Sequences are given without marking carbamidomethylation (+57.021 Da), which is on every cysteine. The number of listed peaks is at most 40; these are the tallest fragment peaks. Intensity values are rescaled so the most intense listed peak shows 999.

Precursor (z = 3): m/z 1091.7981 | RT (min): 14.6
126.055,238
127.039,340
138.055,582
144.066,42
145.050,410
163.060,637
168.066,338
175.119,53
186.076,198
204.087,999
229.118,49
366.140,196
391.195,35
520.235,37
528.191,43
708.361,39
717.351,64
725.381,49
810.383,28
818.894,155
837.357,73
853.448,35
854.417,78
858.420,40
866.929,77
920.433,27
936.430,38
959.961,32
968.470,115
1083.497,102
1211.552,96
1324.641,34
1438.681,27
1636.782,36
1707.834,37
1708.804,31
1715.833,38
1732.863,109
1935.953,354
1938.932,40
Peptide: LDAPTNLQFVN(+1540.53)ETDR (highly likely)
Modifications: an N-glycan of composition HexNAc2Hex7 on N11
Elemental formula: C132H213N23O72
Bonds covered: 8 of 14
Neutral mass: 3272.372 Da
Stretches of unproven order: P4-L7, F9-N11, T13-D14
Identified fragments:
ion	m/z
ox HexNAc	204.087
ox HexNAc fragment	138.055
Y1	1935.953
ox HexNAc-2H2O	168.066
ox HexNAc-H2O	186.076
ox HexHexNAc	366.140
Y1 2+	968.470
Y0	1732.863
Y0 2+	866.929
y12 2+	717.351
y1	175.119
b7	725.381
b2	229.118
ox Hex2HexNAc	528.191
ox HexNAc fragment	144.066
b7-NH3	708.361
y4	520.235
b8	853.448
y3	391.195
b12-H2O	1324.641
y14 2+	810.383

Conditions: enzyme=trypsin. Fragmentation was carried out by HCD.